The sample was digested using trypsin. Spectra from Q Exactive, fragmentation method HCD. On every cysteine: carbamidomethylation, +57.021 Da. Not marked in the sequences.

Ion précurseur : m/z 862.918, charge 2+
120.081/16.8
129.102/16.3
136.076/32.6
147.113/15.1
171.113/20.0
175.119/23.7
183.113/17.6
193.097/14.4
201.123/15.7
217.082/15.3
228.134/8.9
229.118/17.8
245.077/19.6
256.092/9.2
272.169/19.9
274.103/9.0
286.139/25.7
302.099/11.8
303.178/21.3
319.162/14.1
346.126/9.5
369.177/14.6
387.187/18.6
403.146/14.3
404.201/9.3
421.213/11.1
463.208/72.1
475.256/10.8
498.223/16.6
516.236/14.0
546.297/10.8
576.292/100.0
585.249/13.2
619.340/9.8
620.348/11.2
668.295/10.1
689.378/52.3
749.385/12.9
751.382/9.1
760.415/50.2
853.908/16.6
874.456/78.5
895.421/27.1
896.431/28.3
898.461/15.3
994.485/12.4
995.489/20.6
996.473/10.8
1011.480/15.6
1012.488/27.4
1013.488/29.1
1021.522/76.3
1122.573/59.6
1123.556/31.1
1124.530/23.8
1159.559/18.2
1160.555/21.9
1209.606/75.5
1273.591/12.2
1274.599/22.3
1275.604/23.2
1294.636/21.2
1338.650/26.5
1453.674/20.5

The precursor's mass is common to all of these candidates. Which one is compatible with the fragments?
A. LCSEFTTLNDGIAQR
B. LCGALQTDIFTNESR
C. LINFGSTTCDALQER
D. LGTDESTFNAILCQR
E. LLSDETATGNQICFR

Option: D; peptide: LGTDESTFNAILCQR.

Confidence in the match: 0.99
Ions assigned: 175.12 = y1, 303.18 = y2, 463.21 = y3, 576.29 = y4, 689.38 = y5, 760.42 = y6, 874.46 = y7, 1021.52 = y8, 1122.57 = y9, 1209.61 = y10, 1338.65 = y11, 1453.67 = y12, 171.11 = b2, 387.19 = b4, 516.24 = b5, 369.18 = b4-H2O, 498.22 = b5-H2O, 585.25 = b6-H2O, 853.91 = precursor-H2O++, 217.08 = int TD, 245.08 = int DE, 256.09 = int GTD-H2O, 274.10 = int GTD, 346.13 = int TDE, 403.15 = int GTDE, 120.08 = immonium F